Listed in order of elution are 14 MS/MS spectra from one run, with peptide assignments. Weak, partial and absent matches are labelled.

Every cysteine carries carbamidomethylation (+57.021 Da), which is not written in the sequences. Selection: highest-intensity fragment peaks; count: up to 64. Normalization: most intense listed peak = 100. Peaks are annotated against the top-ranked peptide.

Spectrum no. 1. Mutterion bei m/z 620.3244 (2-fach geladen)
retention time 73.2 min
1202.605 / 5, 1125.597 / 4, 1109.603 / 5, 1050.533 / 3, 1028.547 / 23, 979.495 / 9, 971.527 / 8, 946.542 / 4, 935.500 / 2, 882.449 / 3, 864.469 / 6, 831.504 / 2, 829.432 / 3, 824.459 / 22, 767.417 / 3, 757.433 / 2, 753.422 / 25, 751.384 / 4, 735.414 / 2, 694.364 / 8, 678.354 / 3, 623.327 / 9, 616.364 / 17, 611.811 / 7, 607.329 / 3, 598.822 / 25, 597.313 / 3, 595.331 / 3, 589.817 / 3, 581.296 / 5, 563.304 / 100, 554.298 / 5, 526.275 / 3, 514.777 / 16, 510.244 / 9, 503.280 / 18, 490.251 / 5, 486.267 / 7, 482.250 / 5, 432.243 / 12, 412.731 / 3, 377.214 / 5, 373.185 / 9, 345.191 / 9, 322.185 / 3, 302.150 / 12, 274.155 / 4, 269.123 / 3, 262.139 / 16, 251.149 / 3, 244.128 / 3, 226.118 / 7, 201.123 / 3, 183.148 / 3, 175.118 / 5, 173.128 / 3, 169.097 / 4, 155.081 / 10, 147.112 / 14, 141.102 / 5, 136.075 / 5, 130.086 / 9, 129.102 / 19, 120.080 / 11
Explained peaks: 147.112 [y1] | 262.139 [y2] | 432.243 [y4] | 503.280 [y5] | 616.364 [y6] | 753.422 [y7] | 377.214 [y7^2] | 824.459 [y8] | 412.731 [y8^2] | 971.527 [y9] | 486.267 [y9^2] | 1028.547 [y10] | 514.777 [y10^2] | 1125.597 [y11] | 563.304 [y11^2] | 269.123 [b3] | 129.102 [y1-H2O] | 130.086 [y1-NH3] | 244.128 [y2-H2O] | 735.414 [y7-H2O] | 554.298 [y11-H2O^2] | 611.811 [parent-NH3^2] | 155.081 [int PG] | 251.149 [int HL] | 302.150 [int PGF] | 322.185 [int AHL] | 373.185 [int PGFA] | 510.244 [int PGFAH] | 623.327 [int PGFAHL] | 120.080 [imm. F]
Best hit: (+43.01)-APGFAHLAGLDK (99%)
Calculated monoisotopic mass: 1238.6408 Da; Neutral mass: 1238.634 Da

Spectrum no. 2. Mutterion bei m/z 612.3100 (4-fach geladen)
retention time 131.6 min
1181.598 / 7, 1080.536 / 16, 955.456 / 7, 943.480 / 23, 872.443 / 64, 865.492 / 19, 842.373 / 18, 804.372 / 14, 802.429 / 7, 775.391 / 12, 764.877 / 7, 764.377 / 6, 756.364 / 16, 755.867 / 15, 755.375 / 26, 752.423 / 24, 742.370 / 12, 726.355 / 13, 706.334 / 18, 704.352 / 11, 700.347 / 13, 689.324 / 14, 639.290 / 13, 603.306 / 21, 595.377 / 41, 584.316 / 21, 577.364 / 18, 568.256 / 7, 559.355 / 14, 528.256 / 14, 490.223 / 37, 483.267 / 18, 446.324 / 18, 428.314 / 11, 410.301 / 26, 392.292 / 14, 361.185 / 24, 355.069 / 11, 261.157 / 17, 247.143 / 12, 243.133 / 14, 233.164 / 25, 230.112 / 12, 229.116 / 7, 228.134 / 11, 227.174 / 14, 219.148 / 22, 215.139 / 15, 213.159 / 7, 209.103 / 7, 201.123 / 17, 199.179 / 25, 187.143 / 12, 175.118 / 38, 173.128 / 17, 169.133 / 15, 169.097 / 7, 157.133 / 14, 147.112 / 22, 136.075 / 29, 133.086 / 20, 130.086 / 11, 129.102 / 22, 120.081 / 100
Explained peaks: 175.118 [y1] | 361.185 [y3] | 490.223 [y4] | 603.306 [y5] | 704.352 [y6] | 775.391 [y7] | 872.443 [y8] | 943.480 [y9] | 1080.536 [y10] | 700.347 [y13^2] | 764.377 [y14^2] | 247.143 [b2] | 706.334 [b6] | 755.375 [y14-H2O^2] | 755.867 [y14-NH3^2] | 219.148 [a2] | 169.097 [int AP] | 187.143 [int TL-CO] | 209.103 [int HA] | 213.159 [int LV] | 215.139 [int TL] | 228.134 [int VQ] | 230.112 [int TQ] | 243.133 [int EL] | 120.081 [imm. F] | 756.364 [y14-NH3^2+i] | 764.877 [y14^2+i]
Best hit: VFTTQELVQAFTHAPATLEADR at M+1 (50%); or VFTTQELVQ(+0.98)AFTHAPATLEADR (30%); or VFTTQ(+0.98)ELVQAFTHAPATLEADR (10%)
Neutral mass: 2445.211 Da (M+1 peak)

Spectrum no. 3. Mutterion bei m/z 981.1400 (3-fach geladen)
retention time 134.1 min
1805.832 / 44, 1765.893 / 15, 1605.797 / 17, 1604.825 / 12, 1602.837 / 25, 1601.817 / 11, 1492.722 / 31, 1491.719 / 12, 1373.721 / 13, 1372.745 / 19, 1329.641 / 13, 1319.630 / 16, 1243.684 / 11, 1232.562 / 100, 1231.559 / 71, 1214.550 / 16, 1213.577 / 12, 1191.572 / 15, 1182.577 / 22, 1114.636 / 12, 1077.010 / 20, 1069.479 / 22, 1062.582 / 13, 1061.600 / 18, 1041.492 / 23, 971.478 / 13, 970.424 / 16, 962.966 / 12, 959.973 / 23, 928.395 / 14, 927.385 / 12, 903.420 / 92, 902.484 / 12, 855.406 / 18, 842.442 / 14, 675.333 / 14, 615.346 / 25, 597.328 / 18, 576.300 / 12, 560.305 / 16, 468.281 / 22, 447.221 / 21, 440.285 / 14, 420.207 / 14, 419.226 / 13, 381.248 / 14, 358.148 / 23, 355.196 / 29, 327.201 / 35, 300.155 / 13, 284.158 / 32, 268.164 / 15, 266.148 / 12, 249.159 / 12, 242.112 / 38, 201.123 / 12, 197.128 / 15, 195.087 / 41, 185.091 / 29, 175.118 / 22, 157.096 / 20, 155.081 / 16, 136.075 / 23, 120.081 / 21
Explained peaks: 175.118 [y1] | 970.424 [y7] | 1069.479 [y8] | 1182.577 [y9] | 1319.630 [y10] | 1805.832 [y16] | 903.420 [y16^2] | 959.973 [y17^2] | 1041.492 [y18^2] | 1077.010 [y19^2] | 185.091 [b2] | 284.158 [b3] | 447.221 [b4] | 560.305 [b5] | 675.333 [b6] | 266.148 [b3-H2O] | 157.096 [a2] | 419.226 [a4] | 242.112 [int PSG] | 300.155 [int DLA] | 355.196 [int LPSG] | 120.081 [imm. F] | 136.075 [imm. Y]
Best hit: SPVYLDLAYLPSGSSAHLVDEEFFQR at M+1 (90%)
Calculated monoisotopic mass: 2939.4341 Da; Neutral mass: 2940.398 Da (M+1 peak)

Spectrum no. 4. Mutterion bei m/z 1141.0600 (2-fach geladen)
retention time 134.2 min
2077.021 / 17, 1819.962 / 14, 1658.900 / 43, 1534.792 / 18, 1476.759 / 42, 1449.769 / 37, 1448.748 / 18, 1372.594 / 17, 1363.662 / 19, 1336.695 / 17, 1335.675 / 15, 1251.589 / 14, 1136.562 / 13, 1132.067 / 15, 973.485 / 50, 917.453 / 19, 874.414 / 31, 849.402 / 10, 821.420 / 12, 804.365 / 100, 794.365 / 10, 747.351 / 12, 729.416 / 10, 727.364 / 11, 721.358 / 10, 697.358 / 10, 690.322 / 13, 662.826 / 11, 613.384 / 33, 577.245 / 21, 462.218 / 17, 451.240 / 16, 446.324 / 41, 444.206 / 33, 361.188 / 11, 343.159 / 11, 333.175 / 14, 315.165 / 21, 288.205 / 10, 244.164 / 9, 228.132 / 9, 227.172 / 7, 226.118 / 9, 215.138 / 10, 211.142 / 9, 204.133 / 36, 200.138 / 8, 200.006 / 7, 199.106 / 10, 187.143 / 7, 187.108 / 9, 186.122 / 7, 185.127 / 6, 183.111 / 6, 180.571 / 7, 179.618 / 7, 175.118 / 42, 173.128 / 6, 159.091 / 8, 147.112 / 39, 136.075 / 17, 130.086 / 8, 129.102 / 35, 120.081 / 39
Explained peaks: 147.112 [y1] | 204.133 [y2] | 333.175 [y3] | 462.218 [y4] | 577.245 [y5] | 690.322 [y6] | 747.351 [y7] | 804.365 [y8] | 917.453 [y9] | 451.240 [b3] | 874.414 [b6] | 973.485 [b7] | 1136.562 [b8] | 1363.662 [b10] | 1476.759 [b11] | 2077.021 [b17] | 129.102 [y1-H2O] | 130.086 [y1-NH3] | 186.122 [y2-H2O] | 187.108 [y2-NH3] | 315.165 [y3-H2O] | 444.206 [y4-H2O] | 1335.675 [a10] | 1132.067 [parent-NH3^2] | 200.138 [int NI-CO] | 227.172 [int II] | 228.132 [int NI] | 343.159 [int GGLD] | 120.081 [imm. F] | 136.075 [imm. Y]
Best hit: RFFPYYVYNIIGGLDEEGK at M+1 (90%)
Calculated monoisotopic mass: 2279.1263 Da; Neutral mass: 2280.105 Da (M+1 peak)

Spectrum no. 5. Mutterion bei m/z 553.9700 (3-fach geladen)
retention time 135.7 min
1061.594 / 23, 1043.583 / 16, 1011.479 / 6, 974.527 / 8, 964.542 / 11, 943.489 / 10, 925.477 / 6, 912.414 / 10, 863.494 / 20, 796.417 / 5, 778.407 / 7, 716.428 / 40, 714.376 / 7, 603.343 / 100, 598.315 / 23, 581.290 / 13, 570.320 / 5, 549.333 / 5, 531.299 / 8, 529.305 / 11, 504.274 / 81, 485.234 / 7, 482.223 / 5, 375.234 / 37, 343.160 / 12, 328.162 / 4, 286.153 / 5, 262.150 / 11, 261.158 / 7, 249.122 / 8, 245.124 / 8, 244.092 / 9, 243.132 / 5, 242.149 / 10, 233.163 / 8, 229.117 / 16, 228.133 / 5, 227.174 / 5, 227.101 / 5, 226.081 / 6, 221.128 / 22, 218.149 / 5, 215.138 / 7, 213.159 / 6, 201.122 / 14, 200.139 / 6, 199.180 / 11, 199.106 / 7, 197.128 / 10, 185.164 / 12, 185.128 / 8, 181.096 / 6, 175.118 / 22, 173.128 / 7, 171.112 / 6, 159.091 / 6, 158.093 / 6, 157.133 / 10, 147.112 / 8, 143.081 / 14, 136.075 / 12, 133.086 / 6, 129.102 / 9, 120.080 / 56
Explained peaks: 175.118 [y1] | 262.150 [y2] | 375.234 [y3] | 504.274 [y4] | 603.343 [y5] | 716.428 [y6] | 863.494 [y7] | 964.542 [y8] | 1061.594 [y9] | 531.299 [y9^2] | 143.081 [b2] | 242.149 [b3] | 485.234 [b5] | 598.315 [b6] | 796.417 [b8] | 943.489 [b9] | 158.093 [y1-NH3] | 245.124 [y2-NH3] | 1043.583 [y9-H2O] | 581.290 [b6-NH3] | 778.407 [b8-H2O] | 925.477 [b9-H2O] | 570.320 [a6] | 171.112 [int AV] | 173.128 [int LS-CO] | 181.096 [int PT-H2O] | 185.164 [int LV-CO] | 199.106 [int PT] | 200.139 [int NL-CO] | 201.122 [int LS] | 213.159 [int LV] | 215.138 [int EL-CO] | 221.128 [int TF-CO] | 226.081 [int EN-H2O] | 228.133 [int NL] | 229.117 [int VE] | 233.163 [int FL-CO] | 243.132 [int EL] | 244.092 [int EN] | 249.122 [int TF] | 261.158 [int FL] | 343.160 [int VEN] | 120.080 [imm. F]
Best hit: AAVENLPTFLVELSR at M+1 (90%)
Calculated monoisotopic mass: 1657.9039 Da; Neutral mass: 1658.888 Da (M+1 peak)

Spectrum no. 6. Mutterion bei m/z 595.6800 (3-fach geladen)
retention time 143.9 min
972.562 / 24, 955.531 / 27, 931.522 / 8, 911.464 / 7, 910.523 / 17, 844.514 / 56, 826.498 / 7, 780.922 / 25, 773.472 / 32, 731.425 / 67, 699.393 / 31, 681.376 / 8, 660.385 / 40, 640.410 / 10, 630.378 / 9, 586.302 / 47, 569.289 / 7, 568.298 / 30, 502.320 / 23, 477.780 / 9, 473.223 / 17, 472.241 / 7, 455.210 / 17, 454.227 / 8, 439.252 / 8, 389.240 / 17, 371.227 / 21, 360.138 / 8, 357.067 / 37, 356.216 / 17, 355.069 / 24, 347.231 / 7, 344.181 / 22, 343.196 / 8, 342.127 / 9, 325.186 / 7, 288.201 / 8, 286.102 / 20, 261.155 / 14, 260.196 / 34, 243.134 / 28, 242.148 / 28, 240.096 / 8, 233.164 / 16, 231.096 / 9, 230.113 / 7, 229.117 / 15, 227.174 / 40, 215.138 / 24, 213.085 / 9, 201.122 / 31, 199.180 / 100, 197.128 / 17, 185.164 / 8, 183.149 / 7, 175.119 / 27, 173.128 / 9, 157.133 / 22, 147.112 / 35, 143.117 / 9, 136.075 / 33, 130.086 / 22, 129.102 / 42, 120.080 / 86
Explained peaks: 147.112 [y1] | 260.196 [y2] | 389.240 [y3] | 502.320 [y4] | 630.378 [y5] | 731.425 [y6] | 844.514 [y7] | 972.562 [y8] | 227.174 [b2] | 356.216 [b3] | 586.302 [b5] | 699.393 [b6] | 129.102 [y1-H2O] | 130.086 [y1-NH3] | 371.227 [y3-H2O] | 826.498 [y7-H2O] | 477.780 [y8-H2O^2] | 439.252 [b4-H2O] | 568.298 [b5-H2O] | 681.376 [b6-H2O] | 199.180 [a2] | 197.128 [int LT-H2O] | 213.085 [int ET-H2O] | 215.138 [int LT] | 230.113 [int TQ] | 231.096 [int ET] | 242.148 [int LQ] | 243.134 [int IE] | 325.186 [int QLT-H2O] | 342.127 [int ETE-H2O] | 343.196 [int QLT] | 344.181 [int IET] | 360.138 [int ETE] | 472.241 [int TQLE] | 473.223 [int IETE]
Best hit: LIETELLQLTQLELK at M+1 (90%)
Calculated monoisotopic mass: 1783.0343 Da; Neutral mass: 1784.018 Da (M+1 peak)

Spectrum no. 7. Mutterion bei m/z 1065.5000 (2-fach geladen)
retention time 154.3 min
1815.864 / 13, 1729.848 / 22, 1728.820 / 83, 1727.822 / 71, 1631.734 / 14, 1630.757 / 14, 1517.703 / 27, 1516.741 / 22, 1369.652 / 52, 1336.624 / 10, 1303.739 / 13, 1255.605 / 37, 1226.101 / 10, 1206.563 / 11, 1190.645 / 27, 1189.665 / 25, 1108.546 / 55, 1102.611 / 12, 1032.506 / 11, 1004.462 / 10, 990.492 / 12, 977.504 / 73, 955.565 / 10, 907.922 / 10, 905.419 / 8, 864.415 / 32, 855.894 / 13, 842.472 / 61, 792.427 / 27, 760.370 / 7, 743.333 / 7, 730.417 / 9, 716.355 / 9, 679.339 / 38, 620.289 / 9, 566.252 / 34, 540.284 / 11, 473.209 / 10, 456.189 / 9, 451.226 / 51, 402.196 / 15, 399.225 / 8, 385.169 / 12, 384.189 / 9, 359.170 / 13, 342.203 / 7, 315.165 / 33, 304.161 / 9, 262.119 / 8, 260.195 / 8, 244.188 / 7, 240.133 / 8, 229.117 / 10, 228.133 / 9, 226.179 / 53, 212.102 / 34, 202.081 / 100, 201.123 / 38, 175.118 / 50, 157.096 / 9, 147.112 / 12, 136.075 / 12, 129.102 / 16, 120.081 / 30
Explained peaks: 175.118 [y1] | 304.161 [y2] | 451.226 [y3] | 566.252 [y4] | 679.339 [y5] | 792.427 [y6] | 977.504 [y8] | 1108.546 [y9] | 1255.605 [y10] | 1369.652 [y11] | 1516.741 [y12] | 1630.757 [y13] | 1727.822 [y14] | 864.415 [y14^2] | 907.922 [y15^2] | 202.081 [b2] | 315.165 [b3] | 402.196 [b4] | 760.370 [b7] | 855.894 [y14-NH3^2] | 384.189 [b4-H2O] | 385.169 [b4-NH3] | 743.333 [b7-NH3] | 1004.462 [b9-NH3] | 201.123 [int IS] | 212.102 [int PN] | 228.133 [int NI] | 229.117 [int LD] | 262.119 [int NF] | 342.203 [int LLD] | 359.170 [int PNF] | 473.209 [int PNFN] | 120.081 [imm. F] | 1728.820 [y14+i]
Best hit: SNISPNFNFMGQLLDFER at M+1 (90%)
Calculated monoisotopic mass: 2128.0048 Da; Neutral mass: 2128.985 Da (M+1 peak)

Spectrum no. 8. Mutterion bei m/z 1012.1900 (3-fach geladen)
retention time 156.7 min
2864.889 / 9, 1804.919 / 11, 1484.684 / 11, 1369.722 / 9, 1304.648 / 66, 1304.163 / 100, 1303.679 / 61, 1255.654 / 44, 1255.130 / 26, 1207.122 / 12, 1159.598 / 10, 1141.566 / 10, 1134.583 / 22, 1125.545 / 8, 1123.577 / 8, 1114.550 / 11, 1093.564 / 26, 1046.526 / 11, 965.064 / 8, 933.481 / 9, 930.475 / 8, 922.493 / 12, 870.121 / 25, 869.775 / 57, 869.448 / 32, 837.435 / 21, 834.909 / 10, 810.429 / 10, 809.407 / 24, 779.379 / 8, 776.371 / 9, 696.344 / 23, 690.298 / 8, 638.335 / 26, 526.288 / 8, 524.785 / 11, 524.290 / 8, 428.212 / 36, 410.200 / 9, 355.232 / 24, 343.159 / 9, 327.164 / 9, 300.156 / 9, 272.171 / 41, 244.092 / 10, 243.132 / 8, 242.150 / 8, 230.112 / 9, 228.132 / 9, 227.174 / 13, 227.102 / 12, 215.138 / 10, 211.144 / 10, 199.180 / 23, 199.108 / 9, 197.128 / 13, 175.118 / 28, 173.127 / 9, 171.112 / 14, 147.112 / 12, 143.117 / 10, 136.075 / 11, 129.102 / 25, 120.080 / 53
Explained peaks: 175.118 [y1] | 272.171 [y2] | 696.344 [y6] | 922.493 [y8] | 1093.564 [y20^2] | 1255.130 [y23^2] | 1303.679 [y24^2] | 199.108 [b2] | 300.156 [b3] | 428.212 [b4] | 410.200 [b4-H2O] | 171.112 [a2] | 327.164 [int PTQ] | 355.232 [int LQI]
Best hit: TPTQPPPEPGDLPTIEEALQIIHSAEPR at M+1 (90%)
Calculated monoisotopic mass: 3032.5455 Da; Neutral mass: 3033.548 Da (M+1 peak)

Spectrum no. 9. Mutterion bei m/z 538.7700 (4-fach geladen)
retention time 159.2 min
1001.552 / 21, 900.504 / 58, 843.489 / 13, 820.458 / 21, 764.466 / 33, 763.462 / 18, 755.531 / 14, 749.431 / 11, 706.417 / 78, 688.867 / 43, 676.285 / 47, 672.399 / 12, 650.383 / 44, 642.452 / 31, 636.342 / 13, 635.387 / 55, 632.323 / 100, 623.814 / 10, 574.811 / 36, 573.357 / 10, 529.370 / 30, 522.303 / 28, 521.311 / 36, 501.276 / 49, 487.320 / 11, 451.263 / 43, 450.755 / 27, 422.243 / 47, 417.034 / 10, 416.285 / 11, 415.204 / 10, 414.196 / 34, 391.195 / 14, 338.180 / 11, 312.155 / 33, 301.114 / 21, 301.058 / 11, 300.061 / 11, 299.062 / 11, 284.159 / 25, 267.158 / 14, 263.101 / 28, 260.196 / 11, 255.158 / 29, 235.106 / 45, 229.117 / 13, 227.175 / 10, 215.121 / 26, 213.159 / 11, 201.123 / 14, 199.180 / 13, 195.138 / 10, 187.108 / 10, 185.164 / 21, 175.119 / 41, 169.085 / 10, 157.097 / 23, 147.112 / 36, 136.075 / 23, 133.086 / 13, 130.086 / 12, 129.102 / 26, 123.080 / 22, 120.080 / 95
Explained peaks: 175.119 [y1] | 338.180 [y2] | 451.263 [y3] | 522.303 [y4] | 635.387 [y5] | 706.417 [y6] | 843.489 [y7] | 422.243 [y7^2] | 900.504 [y8] | 450.755 [y8^2] | 1001.552 [y9] | 501.276 [y9^2] | 574.811 [y10^2] | 632.323 [y11^2] | 688.867 [y12^2] | 263.101 [b2] | 623.814 [y11-NH3^2] | 235.106 [a2] | 185.164 [int VI-CO] | 201.123 [int DL-CO] | 213.159 [int VI] | 229.117 [int DL] | 120.080 [imm. F] | 136.075 [imm. Y]
Best hit: FDLGQ(+0.98)DVIDFTGHALALYR (65%); or FDLGQDVIDFTGHALALYR at M+1 (35%)
Neutral mass: 2151.051 Da

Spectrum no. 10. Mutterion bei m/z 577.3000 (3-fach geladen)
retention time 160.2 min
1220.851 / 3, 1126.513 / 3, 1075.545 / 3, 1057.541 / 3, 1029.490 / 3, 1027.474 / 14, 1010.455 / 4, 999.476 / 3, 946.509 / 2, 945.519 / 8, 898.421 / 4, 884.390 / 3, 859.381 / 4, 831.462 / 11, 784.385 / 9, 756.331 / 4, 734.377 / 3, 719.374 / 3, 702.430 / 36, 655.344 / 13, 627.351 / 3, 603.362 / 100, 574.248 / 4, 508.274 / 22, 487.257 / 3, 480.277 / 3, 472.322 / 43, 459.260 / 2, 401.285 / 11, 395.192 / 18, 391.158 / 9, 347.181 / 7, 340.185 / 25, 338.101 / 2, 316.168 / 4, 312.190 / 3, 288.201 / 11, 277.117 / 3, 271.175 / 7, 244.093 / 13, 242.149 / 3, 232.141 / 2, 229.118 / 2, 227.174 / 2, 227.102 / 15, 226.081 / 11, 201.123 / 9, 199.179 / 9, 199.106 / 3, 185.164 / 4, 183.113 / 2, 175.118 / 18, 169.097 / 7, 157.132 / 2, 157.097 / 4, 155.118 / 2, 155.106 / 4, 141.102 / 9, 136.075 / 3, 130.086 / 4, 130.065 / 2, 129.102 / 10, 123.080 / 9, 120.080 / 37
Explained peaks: 175.118 [y1] | 288.201 [y2] | 401.285 [y3] | 472.322 [y4] | 603.362 [y5] | 702.430 [y6] | 831.462 [y7] | 945.519 [y8] | 169.097 [b2] | 395.192 [b4] | 508.274 [b5] | 655.344 [b6] | 784.385 [b7] | 898.421 [b8] | 1027.474 [b9] | 271.175 [y2-NH3] | 1057.541 [y9-NH3] | 1010.455 [b9-NH3] | 141.102 [a2] | 480.277 [a5] | 627.351 [a6] | 999.476 [a9] | 199.106 [int PE-CO] | 199.179 [int LL-CO] | 201.123 [int EV-CO] | 226.081 [int EN-H2O] | 227.102 [int PE] | 227.174 [int LL] | 229.118 [int EV] | 244.093 [int EN] | 277.117 [int FE] | 316.168 [int MAL] | 340.185 [int PEI] | 391.158 [int FEN] | 120.080 [imm. F]
Best hit: PAPEIFENEVMALLR at M+1 (90%)
Calculated monoisotopic mass: 1727.8916 Da; Neutral mass: 1728.878 Da (M+1 peak)

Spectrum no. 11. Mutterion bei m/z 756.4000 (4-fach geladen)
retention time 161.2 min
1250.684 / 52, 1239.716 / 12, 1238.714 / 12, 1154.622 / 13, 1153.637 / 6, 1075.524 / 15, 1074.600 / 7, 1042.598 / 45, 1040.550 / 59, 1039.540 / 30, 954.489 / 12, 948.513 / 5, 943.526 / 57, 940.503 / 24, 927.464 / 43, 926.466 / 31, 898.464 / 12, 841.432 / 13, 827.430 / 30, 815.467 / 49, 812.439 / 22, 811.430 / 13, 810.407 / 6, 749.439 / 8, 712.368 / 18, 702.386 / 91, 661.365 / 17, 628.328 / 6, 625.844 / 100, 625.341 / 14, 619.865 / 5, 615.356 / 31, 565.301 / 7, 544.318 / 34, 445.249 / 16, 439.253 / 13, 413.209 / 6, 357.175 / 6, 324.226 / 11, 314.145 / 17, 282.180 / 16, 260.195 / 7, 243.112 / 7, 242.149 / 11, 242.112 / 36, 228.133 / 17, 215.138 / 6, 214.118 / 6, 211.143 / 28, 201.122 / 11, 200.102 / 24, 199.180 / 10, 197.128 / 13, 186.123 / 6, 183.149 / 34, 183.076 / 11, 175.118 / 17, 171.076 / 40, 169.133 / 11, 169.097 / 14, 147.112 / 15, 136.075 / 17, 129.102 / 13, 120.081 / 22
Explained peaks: 175.118 [y1] | 445.249 [y4] | 544.318 [y5] | 615.356 [y6] | 702.386 [y7] | 815.467 [y8] | 943.526 [y9] | 1042.598 [y10] | 1238.714 [y12] | 619.865 [y12^2] | 200.102 [b2] | 314.145 [b3] | 413.209 [b4] | 827.430 [b8] | 940.503 [b9] | 183.076 [b2-NH3] | 1239.716 [y12+i]
Best hit: AQNVTLEAILQNATSDNPVVQLSAVQAAR at M+1 (70%); or AQNVTLEAILQNATSDN(+0.98)PVVQLSAVQAAR (10%); or AQNVTLEAILQN(+0.98)ATSDNPVVQLSAVQAAR (5%); or another sequence or form (15%)
Neutral mass: 3021.571 Da (M+1 peak)

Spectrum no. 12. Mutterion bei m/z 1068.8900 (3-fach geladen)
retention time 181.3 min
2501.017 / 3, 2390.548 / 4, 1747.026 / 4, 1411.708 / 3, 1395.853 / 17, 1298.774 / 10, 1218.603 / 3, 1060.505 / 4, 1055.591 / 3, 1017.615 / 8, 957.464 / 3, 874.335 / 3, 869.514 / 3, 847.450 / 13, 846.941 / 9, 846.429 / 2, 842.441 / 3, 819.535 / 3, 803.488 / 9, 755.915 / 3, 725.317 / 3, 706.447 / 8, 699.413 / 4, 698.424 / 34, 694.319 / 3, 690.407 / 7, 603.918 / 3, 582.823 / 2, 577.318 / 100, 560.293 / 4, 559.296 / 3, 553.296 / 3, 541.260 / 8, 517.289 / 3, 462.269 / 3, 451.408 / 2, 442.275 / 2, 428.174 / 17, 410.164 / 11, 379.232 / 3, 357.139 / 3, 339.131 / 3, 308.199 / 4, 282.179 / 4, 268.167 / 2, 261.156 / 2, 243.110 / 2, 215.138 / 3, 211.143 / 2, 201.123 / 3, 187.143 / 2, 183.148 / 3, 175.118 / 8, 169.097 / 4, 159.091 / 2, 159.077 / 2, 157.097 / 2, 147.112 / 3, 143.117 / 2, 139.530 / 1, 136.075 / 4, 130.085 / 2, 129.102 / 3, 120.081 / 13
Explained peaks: 175.118 [y1] | 577.318 [y5] | 690.407 [y6] | 803.488 [y7] | 1017.615 [y9] | 1395.853 [y13] | 698.424 [y13^2] | 357.139 [b3] | 428.174 [b4] | 541.260 [b5] | 560.293 [y5-NH3] | 339.131 [b3-H2O] | 410.164 [b4-H2O] | 169.097 [int PA] | 183.148 [int PL-CO] | 187.143 [int TI-CO] | 201.123 [int LS] | 211.143 [int PL] | 215.138 [int TI] | 282.179 [int PAL] | 379.232 [int PPLA] | 120.081 [imm. F]
Best hit: (+43.01)-DTPALFNFTTQELSSNPPLATILIPPHAR (90%)
Calculated monoisotopic mass: 3203.6615 Da; Neutral mass: 3203.648 Da

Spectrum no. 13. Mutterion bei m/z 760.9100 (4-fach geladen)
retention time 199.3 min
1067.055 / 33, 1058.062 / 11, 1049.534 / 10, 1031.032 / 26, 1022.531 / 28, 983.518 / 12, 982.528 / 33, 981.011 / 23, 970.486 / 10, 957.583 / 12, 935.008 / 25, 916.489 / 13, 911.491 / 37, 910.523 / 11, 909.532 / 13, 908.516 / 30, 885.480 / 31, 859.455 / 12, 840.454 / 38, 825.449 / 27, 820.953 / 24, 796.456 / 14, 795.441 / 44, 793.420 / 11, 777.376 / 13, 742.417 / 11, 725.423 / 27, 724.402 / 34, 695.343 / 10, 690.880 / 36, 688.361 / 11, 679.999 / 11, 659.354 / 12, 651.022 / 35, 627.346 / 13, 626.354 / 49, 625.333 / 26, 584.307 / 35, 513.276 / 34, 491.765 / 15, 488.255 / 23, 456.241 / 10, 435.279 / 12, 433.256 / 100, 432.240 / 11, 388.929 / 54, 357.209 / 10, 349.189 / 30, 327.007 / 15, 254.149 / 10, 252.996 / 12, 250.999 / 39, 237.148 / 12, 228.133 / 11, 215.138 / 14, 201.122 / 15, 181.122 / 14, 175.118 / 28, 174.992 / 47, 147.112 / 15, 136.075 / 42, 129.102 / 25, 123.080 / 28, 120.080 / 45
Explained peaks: 147.112 [y1] | 349.189 [y3] | 625.333 [y5] | 724.402 [y6] | 795.441 [y7] | 908.516 [y8] | 513.276 [b4] | 626.354 [b5] | 725.423 [b6] | 840.454 [b7] | 911.491 [b8] | 982.528 [b9] | 491.765 [b9^2] | 584.307 [b11^2] | 916.489 [b17^2] | 1031.032 [b19^2] | 129.102 [y1-H2O] | 793.420 [b15-H2O^2] | 1022.531 [b19-NH3^2] | 357.209 [int TALA] | 456.241 [int NEIV] | 136.075 [imm. Y]
Best hit: RLNEIVDAANAVISHIDQTALAVYIAMK at M+1 (90%)
Calculated monoisotopic mass: 3038.6223 Da; Neutral mass: 3039.611 Da (M+1 peak)

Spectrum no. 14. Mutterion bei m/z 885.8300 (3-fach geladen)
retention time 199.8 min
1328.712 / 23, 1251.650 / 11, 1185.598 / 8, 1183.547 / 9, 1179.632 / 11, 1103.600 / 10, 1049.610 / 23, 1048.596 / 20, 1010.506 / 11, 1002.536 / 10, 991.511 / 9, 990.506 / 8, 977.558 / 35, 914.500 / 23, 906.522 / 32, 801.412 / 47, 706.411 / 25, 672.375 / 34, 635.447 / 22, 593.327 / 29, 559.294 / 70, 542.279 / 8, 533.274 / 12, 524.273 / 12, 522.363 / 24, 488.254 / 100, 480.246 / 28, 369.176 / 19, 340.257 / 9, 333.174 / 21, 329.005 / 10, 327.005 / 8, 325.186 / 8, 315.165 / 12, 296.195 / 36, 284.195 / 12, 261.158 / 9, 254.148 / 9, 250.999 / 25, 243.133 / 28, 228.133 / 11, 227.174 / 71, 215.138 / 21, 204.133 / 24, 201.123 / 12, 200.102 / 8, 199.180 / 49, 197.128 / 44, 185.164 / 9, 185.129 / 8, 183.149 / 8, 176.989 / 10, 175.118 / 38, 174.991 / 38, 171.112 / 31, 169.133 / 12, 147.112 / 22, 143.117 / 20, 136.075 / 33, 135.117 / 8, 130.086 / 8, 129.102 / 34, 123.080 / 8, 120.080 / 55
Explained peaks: 147.112 [y1] | 204.133 [y2] | 333.174 [y3] | 480.246 [y4] | 593.327 [y5] | 706.411 [y6] | 906.522 [y8] | 977.558 [y9] | 1048.596 [y10] | 1179.632 [y11] | 1010.506 [y20^2] | 227.174 [b2] | 340.257 [b3] | 635.447 [b6] | 129.102 [y1-H2O] | 130.086 [y1-NH3] | 315.165 [y3-H2O] | 199.180 [a2] | 254.148 [int VPG] | 296.195 [int PVV] | 369.176 [int PGVD] | 120.080 [imm. F]
Best hit: LLIPVVPGVDSLNSAMAASILLFEGK at M+1 (90%)
Calculated monoisotopic mass: 2653.4765 Da; Neutral mass: 2654.468 Da (M+1 peak)

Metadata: Derived from Homo sapiens. Method-development study that tests isoelectric focusing of peptides on immobilized pH gradient (IPG) strips as a first fractionation dimension for deep shotgun proteomics of HEK293 cells. Different strip types, strip cutting schemes (e.g. 6 versus 24 pieces), peptide loads (25 µg, 250 µg, 1 mg) and elution steps were compared, with unfractionated digests as reference. Experimental condition: run type: fraction series; strain: HEK293; material: cells; dose: 1 mg peptide; fraction: 02. The protein sample was treated with trypsin for digestion. The fragmentation method was HCD.